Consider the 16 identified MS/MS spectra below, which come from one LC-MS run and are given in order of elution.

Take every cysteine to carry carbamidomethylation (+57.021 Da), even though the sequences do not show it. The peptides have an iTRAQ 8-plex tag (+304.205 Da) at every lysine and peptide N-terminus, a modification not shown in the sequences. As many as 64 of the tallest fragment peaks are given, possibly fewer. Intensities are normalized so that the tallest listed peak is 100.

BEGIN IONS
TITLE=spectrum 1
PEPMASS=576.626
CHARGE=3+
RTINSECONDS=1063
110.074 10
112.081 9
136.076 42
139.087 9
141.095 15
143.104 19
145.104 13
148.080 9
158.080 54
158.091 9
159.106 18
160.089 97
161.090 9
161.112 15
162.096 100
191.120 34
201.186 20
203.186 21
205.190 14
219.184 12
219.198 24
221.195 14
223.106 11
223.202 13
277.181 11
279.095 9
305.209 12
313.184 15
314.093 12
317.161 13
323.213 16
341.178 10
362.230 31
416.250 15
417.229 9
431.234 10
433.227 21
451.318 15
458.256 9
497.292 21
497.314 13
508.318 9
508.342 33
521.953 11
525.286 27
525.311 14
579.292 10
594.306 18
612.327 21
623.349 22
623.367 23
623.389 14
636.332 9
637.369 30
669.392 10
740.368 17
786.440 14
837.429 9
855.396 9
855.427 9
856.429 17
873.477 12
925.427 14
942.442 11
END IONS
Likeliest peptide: GYSQDSYDGK - confident
Calculated monoisotopic mass: 1726.8624 Da
Identified fragments:
136.076 Y immonium
508.342 y2
362.230 b1
623.367 y3
612.327 b3
856.429 y5-NH3
451.318 y1
925.427 b6-NH3
786.440 y4
873.477 y5
942.442 b6
855.427 b5

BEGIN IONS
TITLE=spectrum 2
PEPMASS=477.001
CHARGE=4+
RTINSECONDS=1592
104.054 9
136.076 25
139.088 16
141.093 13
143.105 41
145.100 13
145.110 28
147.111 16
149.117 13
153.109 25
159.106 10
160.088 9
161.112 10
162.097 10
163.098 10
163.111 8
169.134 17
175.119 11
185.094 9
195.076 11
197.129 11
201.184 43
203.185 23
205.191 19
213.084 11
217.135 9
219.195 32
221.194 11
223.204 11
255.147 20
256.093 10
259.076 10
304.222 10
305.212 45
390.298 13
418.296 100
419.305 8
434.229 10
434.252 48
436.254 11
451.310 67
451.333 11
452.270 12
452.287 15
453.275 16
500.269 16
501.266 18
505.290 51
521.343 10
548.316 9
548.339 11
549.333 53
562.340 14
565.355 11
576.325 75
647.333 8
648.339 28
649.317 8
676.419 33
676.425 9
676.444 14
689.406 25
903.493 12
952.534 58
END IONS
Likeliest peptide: LMIEM(ox)DGTENK - fairly confident
Calculated monoisotopic mass: 1903.9845 Da
Identified fragments:
418.296 b1
451.310 y1
549.333 b2
305.212 cleaved tag
390.298 a1
565.355 y2
548.339 y2-NH3
521.343 a2
104.054 M immonium

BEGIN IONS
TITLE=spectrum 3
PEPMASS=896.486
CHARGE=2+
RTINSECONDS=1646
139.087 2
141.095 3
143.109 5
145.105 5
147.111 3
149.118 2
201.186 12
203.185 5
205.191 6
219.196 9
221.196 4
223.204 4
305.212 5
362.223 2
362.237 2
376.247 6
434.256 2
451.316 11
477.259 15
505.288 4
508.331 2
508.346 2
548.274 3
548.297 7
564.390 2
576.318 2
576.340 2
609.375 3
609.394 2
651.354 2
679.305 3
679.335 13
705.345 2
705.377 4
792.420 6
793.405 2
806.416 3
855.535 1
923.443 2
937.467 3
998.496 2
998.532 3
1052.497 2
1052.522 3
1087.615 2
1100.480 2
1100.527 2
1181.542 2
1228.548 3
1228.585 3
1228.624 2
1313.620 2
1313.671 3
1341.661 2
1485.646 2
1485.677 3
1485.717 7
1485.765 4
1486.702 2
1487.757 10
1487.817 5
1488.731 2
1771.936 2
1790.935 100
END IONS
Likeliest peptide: AEAETMYQIK - fairly confident
Calculated monoisotopic mass: 1790.9698 Da
Identified fragments:
451.316 y1
376.247 b1
305.212 cleaved tag
705.377 b4
505.288 b2
937.467 b6
1313.671 a9
806.416 b5
1228.585 b8
1100.527 b7
1341.661 b9
576.340 b3
1087.615 y6
855.535 y4

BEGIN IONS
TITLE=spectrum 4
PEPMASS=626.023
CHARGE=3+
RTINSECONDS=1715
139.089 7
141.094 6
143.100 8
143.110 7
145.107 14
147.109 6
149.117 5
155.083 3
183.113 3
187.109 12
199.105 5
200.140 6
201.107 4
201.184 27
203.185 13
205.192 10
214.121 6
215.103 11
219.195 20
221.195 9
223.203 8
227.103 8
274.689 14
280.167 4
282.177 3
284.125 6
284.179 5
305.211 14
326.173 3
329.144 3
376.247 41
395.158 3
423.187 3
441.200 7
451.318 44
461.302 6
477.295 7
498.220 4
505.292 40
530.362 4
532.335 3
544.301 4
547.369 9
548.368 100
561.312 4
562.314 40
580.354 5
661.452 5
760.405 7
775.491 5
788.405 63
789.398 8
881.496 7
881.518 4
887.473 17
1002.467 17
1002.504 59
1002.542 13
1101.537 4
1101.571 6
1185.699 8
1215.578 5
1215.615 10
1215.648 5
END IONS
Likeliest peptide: AEGPEVDVNLPK - confident
Calculated monoisotopic mass: 1875.0563 Da
Identified fragments:
548.368 y2
788.405 b5
1002.504 b7
451.318 y1
376.247 b1
505.292 b2
562.314 b3
887.473 b6
305.211 cleaved tag
274.689 y2++
187.109 internal-VD-CO
215.103 internal-VD
1215.615 b9
227.103 internal-PE
441.200 internal-PEVD
477.295 a2
284.125 internal-EGP
1101.571 b8
775.491 y4
199.105 internal-PE-CO
661.452 y3
544.301 b3-H2O
530.362 y2-H2O
326.173 internal-PEV
329.144 internal-DVN
155.083 internal-GP

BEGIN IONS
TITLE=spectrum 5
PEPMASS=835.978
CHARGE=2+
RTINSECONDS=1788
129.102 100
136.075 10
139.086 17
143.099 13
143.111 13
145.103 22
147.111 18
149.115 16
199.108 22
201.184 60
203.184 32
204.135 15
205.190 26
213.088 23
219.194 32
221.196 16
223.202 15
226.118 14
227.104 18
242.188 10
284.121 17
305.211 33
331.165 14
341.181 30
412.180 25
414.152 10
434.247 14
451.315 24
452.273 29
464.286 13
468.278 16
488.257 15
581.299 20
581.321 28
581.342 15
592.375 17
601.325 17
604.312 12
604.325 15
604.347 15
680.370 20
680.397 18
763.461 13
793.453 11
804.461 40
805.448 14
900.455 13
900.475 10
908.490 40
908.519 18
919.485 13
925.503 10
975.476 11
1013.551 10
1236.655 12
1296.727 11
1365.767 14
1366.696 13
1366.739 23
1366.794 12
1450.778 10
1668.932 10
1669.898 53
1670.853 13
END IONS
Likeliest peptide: FEVIDKPQS - fairly confident
Calculated monoisotopic mass: 1669.9500 Da
Identified fragments:
908.490 b5
305.211 cleaved tag
452.273 b1
581.321 b2
680.397 b3
331.165 y3
763.461 y4

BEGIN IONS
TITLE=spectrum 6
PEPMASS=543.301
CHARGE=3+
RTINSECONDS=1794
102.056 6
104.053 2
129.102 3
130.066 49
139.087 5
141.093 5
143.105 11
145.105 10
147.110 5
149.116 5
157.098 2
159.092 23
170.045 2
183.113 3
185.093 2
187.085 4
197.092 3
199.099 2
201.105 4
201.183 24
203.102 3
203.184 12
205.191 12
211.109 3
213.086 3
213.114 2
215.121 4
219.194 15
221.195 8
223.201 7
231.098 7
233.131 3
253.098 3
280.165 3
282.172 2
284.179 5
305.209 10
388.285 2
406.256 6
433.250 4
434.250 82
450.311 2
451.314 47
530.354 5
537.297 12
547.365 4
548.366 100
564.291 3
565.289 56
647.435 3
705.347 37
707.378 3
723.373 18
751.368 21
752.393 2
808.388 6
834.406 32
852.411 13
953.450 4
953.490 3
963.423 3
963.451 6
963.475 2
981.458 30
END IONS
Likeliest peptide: EMWTEVPK - confident
Calculated monoisotopic mass: 1626.8901 Da
Identified fragments:
548.366 y2
434.250 b1
565.289 b2
451.314 y1
834.406 b4-H2O
981.458 b5
159.092 W immonium
751.368 b3
723.373 a3
852.411 b4
537.297 parent-H2O+++
305.209 cleaved tag
231.098 internal-TE
963.451 b5-H2O
102.056 E immonium
406.256 a1
530.354 y2-H2O
213.086 internal-TE-H2O
203.102 internal-TE-CO
647.435 y3
104.053 M immonium

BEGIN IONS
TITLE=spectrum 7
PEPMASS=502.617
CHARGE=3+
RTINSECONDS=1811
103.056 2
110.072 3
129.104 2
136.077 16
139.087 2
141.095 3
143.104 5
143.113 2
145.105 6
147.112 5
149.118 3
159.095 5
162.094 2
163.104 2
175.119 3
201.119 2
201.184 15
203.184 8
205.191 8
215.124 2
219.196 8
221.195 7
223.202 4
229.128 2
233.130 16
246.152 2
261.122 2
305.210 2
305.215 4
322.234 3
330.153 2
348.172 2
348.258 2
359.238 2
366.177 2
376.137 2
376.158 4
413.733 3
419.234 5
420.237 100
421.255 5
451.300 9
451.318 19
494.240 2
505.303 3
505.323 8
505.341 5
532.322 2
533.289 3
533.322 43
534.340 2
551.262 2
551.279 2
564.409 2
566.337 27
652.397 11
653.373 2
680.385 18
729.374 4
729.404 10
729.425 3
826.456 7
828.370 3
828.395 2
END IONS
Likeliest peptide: DLFPYDK - confident
Calculated monoisotopic mass: 1504.8387 Da
Identified fragments:
420.237 b1
533.322 b2
566.337 y2
451.318 y1
680.385 b3
136.077 Y immonium
233.130 internal-PY-CO
652.397 a3
729.404 y3
505.323 a2
826.456 y4
413.733 y4++
305.210 cleaved tag
261.122 internal-PY

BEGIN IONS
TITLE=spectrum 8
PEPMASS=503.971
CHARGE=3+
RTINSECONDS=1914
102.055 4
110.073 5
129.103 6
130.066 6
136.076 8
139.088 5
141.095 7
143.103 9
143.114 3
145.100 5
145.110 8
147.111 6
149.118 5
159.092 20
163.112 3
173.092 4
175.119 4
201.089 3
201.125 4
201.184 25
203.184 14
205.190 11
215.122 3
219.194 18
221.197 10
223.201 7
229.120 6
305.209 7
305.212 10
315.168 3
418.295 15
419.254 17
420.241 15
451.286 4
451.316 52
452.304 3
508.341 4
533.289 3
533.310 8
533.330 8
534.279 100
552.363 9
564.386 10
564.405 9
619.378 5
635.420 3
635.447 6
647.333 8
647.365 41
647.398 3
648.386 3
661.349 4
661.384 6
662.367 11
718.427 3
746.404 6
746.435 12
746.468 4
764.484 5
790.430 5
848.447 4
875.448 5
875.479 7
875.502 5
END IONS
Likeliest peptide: NDLVEALK - confident
Calculated monoisotopic mass: 1508.9024 Da
Identified fragments:
534.279 b2
451.316 y1
647.365 b3
419.254 b1
746.435 b4
305.212 cleaved tag
564.405 y2
875.479 b5
635.447 y3
229.120 internal-DL
764.484 y4
619.378 a3
201.125 internal-DL-CO
746.468 y4-H2O
102.055 E immonium

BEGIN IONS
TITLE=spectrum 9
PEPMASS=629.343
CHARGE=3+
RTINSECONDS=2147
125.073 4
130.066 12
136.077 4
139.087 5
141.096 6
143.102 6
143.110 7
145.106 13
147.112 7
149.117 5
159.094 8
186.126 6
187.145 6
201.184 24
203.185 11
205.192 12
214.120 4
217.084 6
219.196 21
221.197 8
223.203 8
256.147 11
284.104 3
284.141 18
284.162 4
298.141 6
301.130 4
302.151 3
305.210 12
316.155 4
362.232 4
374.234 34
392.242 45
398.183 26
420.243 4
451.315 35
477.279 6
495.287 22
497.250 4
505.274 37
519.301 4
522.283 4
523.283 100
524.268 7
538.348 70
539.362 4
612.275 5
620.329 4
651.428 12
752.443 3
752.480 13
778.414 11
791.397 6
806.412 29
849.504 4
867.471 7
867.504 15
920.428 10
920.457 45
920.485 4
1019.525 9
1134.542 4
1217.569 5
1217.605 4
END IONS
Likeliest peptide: SMPWNVDTLSK - confident
Calculated monoisotopic mass: 1885.0229 Da
Identified fragments:
523.283 b2
538.348 y2
920.457 b5
392.242 b1
505.274 b2-H2O
451.315 y1
806.412 b4
398.183 internal-PWN
495.287 a2
867.504 y5
752.480 y4
305.210 cleaved tag
651.428 y3
778.414 a4
1019.525 b6
159.094 W immonium
612.275 internal-PWNVD
1217.605 b8-H2O
620.329 b3
1134.542 b7
497.250 internal-PWNV
301.130 internal-WN
849.504 y5-H2O

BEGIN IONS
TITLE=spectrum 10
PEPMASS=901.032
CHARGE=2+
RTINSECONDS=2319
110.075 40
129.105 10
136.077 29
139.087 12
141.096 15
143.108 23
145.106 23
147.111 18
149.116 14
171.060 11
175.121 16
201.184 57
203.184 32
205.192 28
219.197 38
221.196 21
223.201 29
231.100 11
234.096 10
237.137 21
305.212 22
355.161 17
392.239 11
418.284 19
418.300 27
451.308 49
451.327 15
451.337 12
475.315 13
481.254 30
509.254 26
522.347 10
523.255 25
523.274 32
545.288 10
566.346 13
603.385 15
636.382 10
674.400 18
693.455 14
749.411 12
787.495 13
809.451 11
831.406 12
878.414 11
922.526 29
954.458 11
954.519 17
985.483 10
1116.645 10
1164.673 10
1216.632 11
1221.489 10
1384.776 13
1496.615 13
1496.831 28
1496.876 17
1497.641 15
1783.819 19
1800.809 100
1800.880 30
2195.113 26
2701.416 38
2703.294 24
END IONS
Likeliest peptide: LGQALTEVYAK - fairly confident
Calculated monoisotopic mass: 1800.0607 Da
Identified fragments:
136.077 Y immonium
418.300 b1
305.212 cleaved tag
603.385 b3
451.327 y1
475.315 b2
787.495 b5
522.347 y2
1116.645 b8

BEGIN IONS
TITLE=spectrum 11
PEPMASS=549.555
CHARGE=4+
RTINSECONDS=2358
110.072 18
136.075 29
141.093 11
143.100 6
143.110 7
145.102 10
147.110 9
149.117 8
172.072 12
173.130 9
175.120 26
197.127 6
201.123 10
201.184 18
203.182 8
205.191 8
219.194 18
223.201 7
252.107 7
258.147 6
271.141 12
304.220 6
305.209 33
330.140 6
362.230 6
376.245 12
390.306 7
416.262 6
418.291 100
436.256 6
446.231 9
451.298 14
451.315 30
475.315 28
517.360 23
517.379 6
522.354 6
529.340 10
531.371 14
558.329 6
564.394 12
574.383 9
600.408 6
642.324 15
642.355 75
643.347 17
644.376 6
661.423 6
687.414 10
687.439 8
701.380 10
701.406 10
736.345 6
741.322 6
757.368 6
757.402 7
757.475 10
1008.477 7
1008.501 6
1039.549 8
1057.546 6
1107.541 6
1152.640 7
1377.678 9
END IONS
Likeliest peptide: LVTSIGNVVNHDPVVGDR - fairly confident
Calculated monoisotopic mass: 2194.2013 Da
Identified fragments:
418.291 b1
642.355 y6
305.209 cleaved tag
175.120 y1
517.360 b2
110.072 H immonium
1377.678 y13
446.231 y4
687.439 b4-H2O
1008.477 y9
1107.541 y10
330.140 y3-NH3
757.368 y7

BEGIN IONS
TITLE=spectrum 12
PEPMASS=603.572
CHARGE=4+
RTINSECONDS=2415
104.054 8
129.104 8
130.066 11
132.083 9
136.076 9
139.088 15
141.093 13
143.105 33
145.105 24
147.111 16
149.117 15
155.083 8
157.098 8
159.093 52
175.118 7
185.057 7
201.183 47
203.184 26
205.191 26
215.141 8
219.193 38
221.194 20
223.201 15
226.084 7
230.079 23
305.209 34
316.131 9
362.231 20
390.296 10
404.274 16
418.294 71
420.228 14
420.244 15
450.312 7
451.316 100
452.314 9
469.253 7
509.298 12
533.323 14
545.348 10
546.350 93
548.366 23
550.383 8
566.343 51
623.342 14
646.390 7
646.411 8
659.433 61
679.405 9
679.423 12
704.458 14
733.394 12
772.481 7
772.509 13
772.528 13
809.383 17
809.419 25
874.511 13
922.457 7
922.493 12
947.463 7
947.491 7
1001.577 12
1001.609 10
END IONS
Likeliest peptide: GFNEGLWEIENNPGVK - confident
Calculated monoisotopic mass: 2410.2742 Da
Identified fragments:
451.316 y1
159.093 W immonium
305.209 cleaved tag
362.231 b1
623.342 b3
704.458 y4
509.298 b2
922.493 b6
550.383 y2

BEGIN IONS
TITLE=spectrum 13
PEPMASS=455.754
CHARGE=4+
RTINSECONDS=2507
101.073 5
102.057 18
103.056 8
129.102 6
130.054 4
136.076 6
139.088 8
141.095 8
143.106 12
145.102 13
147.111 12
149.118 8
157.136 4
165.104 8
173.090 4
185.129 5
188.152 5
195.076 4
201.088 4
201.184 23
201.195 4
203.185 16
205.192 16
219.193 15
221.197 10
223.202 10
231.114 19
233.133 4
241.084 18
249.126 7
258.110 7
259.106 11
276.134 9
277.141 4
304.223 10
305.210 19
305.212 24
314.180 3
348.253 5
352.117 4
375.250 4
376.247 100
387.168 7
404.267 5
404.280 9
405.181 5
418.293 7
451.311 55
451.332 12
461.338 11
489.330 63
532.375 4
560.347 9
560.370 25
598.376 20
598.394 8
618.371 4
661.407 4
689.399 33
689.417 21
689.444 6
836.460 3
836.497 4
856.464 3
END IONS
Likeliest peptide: ALAEFQEEFK - confident
Calculated monoisotopic mass: 1818.9977 Da
Identified fragments:
376.247 b1
489.330 b2
451.311 y1
560.370 b3
305.212 cleaved tag
689.417 b4
461.338 a2
598.394 y2
348.253 a1
836.497 b5
532.375 a3
856.464 y4

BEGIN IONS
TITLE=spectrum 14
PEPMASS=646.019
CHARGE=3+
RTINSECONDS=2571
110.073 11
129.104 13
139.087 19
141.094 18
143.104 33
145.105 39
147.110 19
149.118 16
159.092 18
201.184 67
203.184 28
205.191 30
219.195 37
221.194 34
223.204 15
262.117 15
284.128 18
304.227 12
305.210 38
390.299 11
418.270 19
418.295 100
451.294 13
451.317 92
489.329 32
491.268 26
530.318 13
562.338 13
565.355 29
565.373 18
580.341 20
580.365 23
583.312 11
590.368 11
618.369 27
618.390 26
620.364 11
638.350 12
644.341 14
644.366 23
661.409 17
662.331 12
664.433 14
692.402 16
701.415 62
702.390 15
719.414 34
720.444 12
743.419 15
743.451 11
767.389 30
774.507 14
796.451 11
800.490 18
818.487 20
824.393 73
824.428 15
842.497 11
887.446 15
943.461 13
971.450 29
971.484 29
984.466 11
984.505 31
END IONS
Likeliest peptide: GEFEGFVAMVNK - confident
Calculated monoisotopic mass: 1935.0385 Da
Identified fragments:
451.317 y1
824.393 b5
305.210 cleaved tag
767.389 b4
565.355 y2
971.484 b6
491.268 b2
664.433 y3
638.350 b3

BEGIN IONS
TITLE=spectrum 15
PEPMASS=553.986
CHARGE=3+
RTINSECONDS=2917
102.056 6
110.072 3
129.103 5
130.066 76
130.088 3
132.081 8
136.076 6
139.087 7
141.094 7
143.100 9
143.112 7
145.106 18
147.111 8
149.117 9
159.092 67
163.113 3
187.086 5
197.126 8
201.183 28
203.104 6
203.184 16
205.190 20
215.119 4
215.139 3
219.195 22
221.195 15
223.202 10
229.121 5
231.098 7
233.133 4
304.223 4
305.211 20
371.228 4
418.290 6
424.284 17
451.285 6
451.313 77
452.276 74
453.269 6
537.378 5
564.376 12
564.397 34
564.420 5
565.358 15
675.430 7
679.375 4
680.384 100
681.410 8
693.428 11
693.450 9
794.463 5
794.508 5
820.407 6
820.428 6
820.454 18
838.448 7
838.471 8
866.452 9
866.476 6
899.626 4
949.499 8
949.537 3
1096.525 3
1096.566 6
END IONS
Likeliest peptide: FLDWTELK - confident
Calculated monoisotopic mass: 1658.9493 Da
Identified fragments:
680.384 b3
451.313 y1
452.276 b1
159.092 W immonium
564.397 y2
305.211 cleaved tag
424.284 a1
565.358 b2
693.450 y3
949.499 b5-H2O
838.471 a4
675.430 y3-H2O
866.476 b4
1096.566 b6

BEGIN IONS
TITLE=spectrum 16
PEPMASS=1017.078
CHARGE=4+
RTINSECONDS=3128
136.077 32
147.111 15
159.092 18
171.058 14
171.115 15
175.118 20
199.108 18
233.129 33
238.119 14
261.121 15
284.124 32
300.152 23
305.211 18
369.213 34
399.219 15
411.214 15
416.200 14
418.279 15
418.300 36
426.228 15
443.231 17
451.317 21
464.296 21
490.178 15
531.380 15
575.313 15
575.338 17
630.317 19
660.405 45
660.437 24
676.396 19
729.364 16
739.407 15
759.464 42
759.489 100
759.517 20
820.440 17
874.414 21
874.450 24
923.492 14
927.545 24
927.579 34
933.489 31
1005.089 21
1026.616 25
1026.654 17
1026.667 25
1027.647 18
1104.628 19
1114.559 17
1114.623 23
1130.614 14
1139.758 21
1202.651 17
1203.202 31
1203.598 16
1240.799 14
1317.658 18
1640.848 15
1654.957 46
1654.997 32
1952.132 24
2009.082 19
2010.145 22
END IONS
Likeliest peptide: LLEVPAVLTEQYPEGLGPTVPELGAEGLRPLAK - fairly confident
Calculated monoisotopic mass: 4064.3023 Da
Identified fragments:
759.489 b4
418.300 b1
369.213 internal-LGPT
927.579 b6
1654.997 y13
136.077 Y immonium
284.124 internal-PEG
1203.202 y21++
1952.132 y16
451.317 y1
1005.089 y17++
305.211 cleaved tag
1026.654 b7
531.380 b2
1240.799 b9

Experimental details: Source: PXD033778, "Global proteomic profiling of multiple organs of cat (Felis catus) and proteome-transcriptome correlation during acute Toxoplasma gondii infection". Sample from Felis catus. The sample: time: 7 days post-infection. The digesting enzyme was trypsin. Spectra from TripleTOF 5600.